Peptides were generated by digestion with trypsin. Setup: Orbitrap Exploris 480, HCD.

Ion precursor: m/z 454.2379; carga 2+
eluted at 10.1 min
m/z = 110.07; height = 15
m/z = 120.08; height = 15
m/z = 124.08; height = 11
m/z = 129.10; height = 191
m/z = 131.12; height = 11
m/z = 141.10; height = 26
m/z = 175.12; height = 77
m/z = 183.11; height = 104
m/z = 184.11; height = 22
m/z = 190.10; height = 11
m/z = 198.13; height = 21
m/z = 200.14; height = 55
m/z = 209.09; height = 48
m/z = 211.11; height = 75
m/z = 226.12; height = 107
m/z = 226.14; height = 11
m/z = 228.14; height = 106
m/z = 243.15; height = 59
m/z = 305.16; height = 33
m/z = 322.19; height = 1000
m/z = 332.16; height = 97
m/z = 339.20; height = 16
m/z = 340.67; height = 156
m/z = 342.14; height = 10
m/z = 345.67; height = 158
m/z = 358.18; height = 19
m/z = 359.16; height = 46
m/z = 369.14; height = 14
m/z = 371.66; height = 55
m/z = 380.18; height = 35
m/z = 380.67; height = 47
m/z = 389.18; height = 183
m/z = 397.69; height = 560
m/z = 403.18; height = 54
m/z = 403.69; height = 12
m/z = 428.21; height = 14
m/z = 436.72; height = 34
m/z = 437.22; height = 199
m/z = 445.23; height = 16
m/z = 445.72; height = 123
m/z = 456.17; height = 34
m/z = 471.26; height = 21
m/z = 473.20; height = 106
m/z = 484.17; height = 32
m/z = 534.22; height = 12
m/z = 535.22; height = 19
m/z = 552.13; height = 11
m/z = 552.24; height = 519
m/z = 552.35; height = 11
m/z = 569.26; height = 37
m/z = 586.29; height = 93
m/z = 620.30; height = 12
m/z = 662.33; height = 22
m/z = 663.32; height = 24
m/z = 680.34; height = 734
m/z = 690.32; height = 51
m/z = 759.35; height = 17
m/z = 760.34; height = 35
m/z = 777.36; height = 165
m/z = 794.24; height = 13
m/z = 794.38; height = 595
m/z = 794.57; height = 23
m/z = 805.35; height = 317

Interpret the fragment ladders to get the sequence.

A precursor at m/z 454.2379 with charge 2+ means a neutral mass of 906.461 Da.

From a start of water plus a proton (19.018), the y ions read from the C-terminal end:
y1 175.12: +156.10 = R
y2 322.19: +147.07 = F
y3 437.22: +115.03 = D
y4 552.24: +115.02 = D
y5 680.34: +128.10 = K
y6 794.38: +114.04 = N
End of the y ladder to MH+: 113.09 = L/I

The b ladder begins at 1.007 (a proton) and is read from the N-terminus:
b2 228.14: +227.13 = a gap, perhaps A + R, or L/I + N, or Q + V
b4 471.26: +243.12 = a gap, perhaps D + K, or G + W, or R + S
b5 586.29: +115.03 = D
From the last b ion to the whole peptide (MH+, less water): 303.17 = a gap, perhaps F + R

The matching sequence is INKDDFR, which has a calculated mass of 906.456 Da. Caveat: nothing in these steps tells L from I.

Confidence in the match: high, 99%
Labelled peaks:
y1: 175.12
y2: 322.19
y3: 437.22
y4: 552.24
y5: 680.34
y5^2: 340.67
y6: 794.38
y6^2: 397.69
b2: 228.14
b4: 471.26
b5: 586.29
y2-NH3: 305.16
y4-NH3: 535.22
y5-H2O: 662.33
y5-NH3^2: 332.16
y6-NH3: 777.36
y6-NH3^2: 389.18
b2-NH3: 211.11
b3-NH3: 339.20
b5-NH3: 569.26
b6-H2O^2: 358.18
a2: 200.14
precursor-H2O^2: 445.23
precursor-NH3^2: 445.72
NK internal: 243.15
KDD internal: 359.16
NKDD internal: 473.20
imm. F: 120.08